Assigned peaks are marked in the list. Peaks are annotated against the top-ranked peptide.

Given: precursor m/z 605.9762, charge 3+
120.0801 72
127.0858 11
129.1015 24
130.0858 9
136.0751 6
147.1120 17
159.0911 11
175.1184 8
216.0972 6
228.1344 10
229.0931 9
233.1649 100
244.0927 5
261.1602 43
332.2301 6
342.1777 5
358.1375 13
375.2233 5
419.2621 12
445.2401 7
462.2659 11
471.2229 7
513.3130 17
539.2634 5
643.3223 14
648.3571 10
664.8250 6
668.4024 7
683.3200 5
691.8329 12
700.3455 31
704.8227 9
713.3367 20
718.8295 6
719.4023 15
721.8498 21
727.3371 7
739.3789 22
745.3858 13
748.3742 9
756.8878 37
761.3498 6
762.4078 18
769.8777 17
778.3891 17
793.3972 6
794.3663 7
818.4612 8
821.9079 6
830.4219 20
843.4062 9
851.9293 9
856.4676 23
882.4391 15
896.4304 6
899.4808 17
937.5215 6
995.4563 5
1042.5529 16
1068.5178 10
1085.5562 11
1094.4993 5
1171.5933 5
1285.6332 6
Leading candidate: unassigned

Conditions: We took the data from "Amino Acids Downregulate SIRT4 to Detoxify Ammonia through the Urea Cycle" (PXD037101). Source species: Mus musculus. Experimental condition: material: liver; extract: carbamyl-lysine peptide immunoenrichment. Proteolysis: trypsin. Note that the data were acquired on Orbitrap Fusion Lumos with HCD fragmentation.